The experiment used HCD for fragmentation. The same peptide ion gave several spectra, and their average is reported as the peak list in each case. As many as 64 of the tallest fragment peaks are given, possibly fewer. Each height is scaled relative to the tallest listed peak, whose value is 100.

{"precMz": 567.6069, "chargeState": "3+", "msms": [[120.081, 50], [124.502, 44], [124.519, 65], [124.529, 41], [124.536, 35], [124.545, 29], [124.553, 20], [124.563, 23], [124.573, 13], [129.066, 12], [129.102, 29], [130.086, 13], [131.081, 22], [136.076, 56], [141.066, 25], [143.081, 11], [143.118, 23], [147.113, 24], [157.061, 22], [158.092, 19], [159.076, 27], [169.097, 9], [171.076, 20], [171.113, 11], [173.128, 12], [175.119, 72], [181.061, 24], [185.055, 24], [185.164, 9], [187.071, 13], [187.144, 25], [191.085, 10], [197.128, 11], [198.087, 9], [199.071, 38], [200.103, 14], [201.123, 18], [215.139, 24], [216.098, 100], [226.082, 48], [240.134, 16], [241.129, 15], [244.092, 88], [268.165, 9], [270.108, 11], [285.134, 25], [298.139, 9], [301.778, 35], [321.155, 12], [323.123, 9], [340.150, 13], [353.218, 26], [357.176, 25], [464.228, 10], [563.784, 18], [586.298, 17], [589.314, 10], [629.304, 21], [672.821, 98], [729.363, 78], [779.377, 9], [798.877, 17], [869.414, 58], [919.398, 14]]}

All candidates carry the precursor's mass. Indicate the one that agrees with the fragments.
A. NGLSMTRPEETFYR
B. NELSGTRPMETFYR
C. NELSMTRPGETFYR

Option C. A count of matched b and y ions gives 2 for A, 7 for B and 9 for C.

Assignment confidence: confident
Peak assignments: {"120.081": "imm(F)", "136.076": "imm(Y)", "158.092": "y1-NH3", "159.076": "int(GE-CO)", "173.128": "int(LS-CO)", "175.119": "y1", "187.071": "int(GE)", "201.123": "int(LS)", "216.098": "a2", "226.082": "b2-H2O", "244.092": "b2", "321.155": "y2-NH3", "340.150": "b3-NH3", "357.176": "b3", "563.784": "y9 2+", "586.298": "y4", "629.304": "y10 2+", "672.821": "y11 2+", "729.363": "y12 2+", "869.414": "y7"}